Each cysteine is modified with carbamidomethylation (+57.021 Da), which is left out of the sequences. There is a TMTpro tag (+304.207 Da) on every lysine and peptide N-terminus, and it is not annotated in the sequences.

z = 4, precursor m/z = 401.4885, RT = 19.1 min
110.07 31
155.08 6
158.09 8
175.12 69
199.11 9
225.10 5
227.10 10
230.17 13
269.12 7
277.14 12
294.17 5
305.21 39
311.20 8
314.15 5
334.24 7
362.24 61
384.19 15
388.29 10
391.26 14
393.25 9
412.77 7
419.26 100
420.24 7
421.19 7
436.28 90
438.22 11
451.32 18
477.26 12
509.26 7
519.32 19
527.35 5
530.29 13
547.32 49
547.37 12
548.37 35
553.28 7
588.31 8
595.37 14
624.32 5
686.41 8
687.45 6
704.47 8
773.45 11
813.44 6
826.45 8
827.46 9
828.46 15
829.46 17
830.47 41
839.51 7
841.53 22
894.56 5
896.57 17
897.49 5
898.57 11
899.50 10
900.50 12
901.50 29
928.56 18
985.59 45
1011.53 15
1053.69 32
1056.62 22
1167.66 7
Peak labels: 110.07 immonium H, 225.10 int SH, 294.17 int HR, 305.21 intact tag, 314.15 int GQAG, 334.24 a1, 362.24 b1, 391.26 a2, 419.26 b2, 438.22 int GSHR, 451.32 y1, 519.32 a3, 530.29 b3-NH3, 547.32 b3, 548.37 y2, 687.45 y3-NH3, 704.47 y3, 841.53 y4, 928.56 y5, 985.59 y6, 1056.62 y7, 1167.66 y8-NH3
Rank 1: GGQAGSHRPK [confident]
Formula: C56[13C]14H117N19[15N]4O19
Precursor error: +0.1 ppm
Share of listed intensity explained: 47%
Backbone bonds with an ion: 9 of 9
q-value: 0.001
From protein: Protein SCO1 homolog, mitochondrial (Sco1, Q5SUC9)
Residues: 63-72
Protein's organism: Mus musculus
Neutral mass: 1601.925 Da
Order taken from the database: none

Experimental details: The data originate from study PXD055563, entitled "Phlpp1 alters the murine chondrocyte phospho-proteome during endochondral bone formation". Taxonomy: Mus musculus. The sample: material: chondrocytes; extract: total protein (unenriched); fraction: 07. The digestion used trypsin. The instrument was Orbitrap Fusion Lumos.